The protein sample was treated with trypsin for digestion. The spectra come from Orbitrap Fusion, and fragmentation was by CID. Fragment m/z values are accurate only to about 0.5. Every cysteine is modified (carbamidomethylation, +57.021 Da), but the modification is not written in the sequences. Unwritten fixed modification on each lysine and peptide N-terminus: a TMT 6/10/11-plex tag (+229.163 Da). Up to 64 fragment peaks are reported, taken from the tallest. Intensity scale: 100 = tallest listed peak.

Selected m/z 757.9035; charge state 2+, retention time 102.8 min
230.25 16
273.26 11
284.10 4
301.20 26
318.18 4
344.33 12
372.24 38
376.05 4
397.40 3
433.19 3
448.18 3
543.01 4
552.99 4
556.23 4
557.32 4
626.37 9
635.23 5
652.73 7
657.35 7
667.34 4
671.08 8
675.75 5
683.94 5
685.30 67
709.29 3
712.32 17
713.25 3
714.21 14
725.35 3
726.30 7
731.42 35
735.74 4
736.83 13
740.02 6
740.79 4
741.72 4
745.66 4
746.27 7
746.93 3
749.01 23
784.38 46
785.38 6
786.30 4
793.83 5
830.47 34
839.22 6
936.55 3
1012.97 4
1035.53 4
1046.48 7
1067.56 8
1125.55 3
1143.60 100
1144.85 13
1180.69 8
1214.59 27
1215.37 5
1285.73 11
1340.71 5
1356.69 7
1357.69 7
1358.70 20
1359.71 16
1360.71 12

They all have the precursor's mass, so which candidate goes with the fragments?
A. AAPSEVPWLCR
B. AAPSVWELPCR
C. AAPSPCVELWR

Option A.

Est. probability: 99%
Annotation: [(273.26, "a(1)"), (301.20, "b(1)"), (318.18, "y(2)-NH3"), (344.33, "a(2)"), (372.24, "b(2)"), (448.18, "y(3)"), (556.23, "b(4)"), (657.35, "a(5)"), (667.34, "b(5)-H2O"), (685.30, "b(5)"), (731.42, "y(5)"), (749.01, "p-H2O++"), (784.38, "b(6)"), (785.38, "b(6) M+1"), (830.47, "y(6)"), (1046.48, "y(8)"), (1067.56, "b(8)"), (1125.55, "y(9)-H2O"), (1143.60, "y(9)"), (1180.69, "b(9)"), (1214.59, "y(10)"), (1340.71, "b(10)")]